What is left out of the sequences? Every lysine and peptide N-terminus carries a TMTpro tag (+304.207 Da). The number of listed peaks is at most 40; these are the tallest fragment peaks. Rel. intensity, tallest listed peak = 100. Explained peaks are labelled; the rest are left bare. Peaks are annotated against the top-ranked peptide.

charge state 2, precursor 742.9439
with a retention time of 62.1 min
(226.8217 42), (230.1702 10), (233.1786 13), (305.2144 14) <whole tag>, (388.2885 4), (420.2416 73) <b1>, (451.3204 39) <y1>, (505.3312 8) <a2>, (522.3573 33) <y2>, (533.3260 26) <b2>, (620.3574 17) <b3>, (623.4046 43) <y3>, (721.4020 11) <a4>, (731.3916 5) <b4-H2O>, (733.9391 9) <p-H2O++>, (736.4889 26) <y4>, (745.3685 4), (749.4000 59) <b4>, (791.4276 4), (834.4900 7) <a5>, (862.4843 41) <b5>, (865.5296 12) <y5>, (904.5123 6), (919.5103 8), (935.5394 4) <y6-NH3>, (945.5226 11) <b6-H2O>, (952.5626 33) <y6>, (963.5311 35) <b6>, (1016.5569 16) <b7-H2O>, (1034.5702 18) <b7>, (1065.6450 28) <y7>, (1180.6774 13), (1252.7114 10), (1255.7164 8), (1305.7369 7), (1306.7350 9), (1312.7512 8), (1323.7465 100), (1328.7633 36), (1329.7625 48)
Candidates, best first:
* DISELTAK: 99%
Modified residues: only the fixed ones
Molecular formula: C53[13C]14H115N11[15N]4O21
Calculated monoisotopic mass: 1483.8743 Da
Explained intensity: 63%
Bond coverage: 7 of 7
Protein: Outer membrane protein assembly factor BamA (Bd1493, Q6MMX9)
Residues: 330-337
Precursor neutral mass: 1483.873 Da

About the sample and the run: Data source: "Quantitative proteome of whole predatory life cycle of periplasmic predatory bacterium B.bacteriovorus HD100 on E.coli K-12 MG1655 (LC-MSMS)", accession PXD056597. Source organism: Bdellovibrio bacteriovorus HD100. Experimental condition: strain: HD100 and K-12 MG1655; material: cell pellet; genotype: wild type; medium: Ca/HEPES buffer. Cleavage enzyme: trypsin. Acquisition was done on Orbitrap Fusion Lumos.